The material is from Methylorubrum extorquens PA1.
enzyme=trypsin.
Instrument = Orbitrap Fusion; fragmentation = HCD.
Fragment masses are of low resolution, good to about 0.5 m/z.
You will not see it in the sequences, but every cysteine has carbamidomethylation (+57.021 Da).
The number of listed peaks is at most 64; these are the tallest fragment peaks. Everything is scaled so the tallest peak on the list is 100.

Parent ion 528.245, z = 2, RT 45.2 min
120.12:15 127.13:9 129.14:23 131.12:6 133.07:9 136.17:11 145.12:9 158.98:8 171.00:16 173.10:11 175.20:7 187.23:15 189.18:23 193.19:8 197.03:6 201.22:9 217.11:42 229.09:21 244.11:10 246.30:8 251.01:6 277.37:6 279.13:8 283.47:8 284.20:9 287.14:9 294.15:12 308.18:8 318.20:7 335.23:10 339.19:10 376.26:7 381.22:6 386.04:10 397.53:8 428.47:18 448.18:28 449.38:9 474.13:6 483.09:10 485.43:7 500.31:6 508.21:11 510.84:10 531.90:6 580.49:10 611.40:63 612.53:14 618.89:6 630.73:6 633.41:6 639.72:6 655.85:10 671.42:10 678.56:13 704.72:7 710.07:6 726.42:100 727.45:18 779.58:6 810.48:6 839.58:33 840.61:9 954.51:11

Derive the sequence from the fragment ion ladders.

For precursor m/z 528.245 and charge 2+: neutral mass 1054.475 Da.

y series | from C-terminus | start H2O + H+ (19.018):
y1 175.20: +156.18 = R
y2 335.23: +160.03 = C(+57.02)
y3 448.18: +112.95 = L/I
y4 611.40: +163.22 = Y
y5 726.42: +115.02 = D
y6 839.58: +113.16 = L/I
y7 954.51: +114.93 = D
What is left from the last y ion to MH+: 100.97 = T

The matched sequence, TDIDYLCR, has a theoretical mass of 1054.475 Da. Note that the steps do not separate L from I.

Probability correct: 99%
Identified fragments:
175.20 y1+
335.23 y2+
448.18 y3+
611.40 y4+
726.42 y5+
839.58 y6+
954.51 y7+
217.11 b2+
318.20 y2-NH3+
189.18 a2+
136.17 Y immonium
449.38 y3+ 13C
612.53 y4+ 13C
727.45 y5+ 13C
840.61 y6+ 13C